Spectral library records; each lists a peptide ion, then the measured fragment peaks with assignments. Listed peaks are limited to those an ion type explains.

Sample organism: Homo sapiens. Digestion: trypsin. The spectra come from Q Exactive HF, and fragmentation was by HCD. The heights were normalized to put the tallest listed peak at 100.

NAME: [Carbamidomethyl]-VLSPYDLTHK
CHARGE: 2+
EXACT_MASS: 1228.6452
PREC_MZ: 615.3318
# M/Z	rel. int.	Annotation
86.097	22	immonium L/I
110.072	9	immonium H
129.102	100	a1
130.086	3	y1-17
136.076	8	immonium Y
147.113	6	y1
157.097	3	b1
173.128	3	internal LS-28
187.144	15	internal LT-28
201.123	4	internal LS
215.139	4	internal LT
239.114	5	internal TH
242.186	65	a2
266.160	7	y2-18
270.181	15	b2
284.172	9	y2
357.214	5	b3
376.150	5	internal PYD
385.217	6	y3
498.302	4	y4
613.328	6	y5
727.341	3	internal PYDLTH
776.395	2	y6
855.436	1	y7-18
873.443	13	y7
942.467	5	y8-18
943.455	2	y8-17
960.480	23	y8
1055.548	2	y9-18
1073.555	4	y9
Estimated confidence: 0.85

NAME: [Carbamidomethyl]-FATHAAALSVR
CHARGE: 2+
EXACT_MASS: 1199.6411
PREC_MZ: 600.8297
# M/Z	rel. int.	Annotation
86.097	43	immonium L/I
110.072	94	immonium H
120.081	18	immonium F
175.119	71	y1
177.102	100	a1
187.108	7	internal SV
209.104	8	internal HA
211.119	8	internal TH-28
239.114	15	internal TH
248.139	67	a2
276.134	34	b2
310.151	13	internal ATH
361.219	8	y3
377.181	10	b3
412.741	29	y8^2
463.266	18	y9^2
474.304	7	y4
514.242	12	b4
545.339	14	y5
591.827	12	precursor-18^2
592.329	12	precursor-18^2 isotope
616.380	45	y6
687.415	88	y7
824.473	39	y8
925.524	48	y9
996.560	16	y10
Estimated confidence: 0.85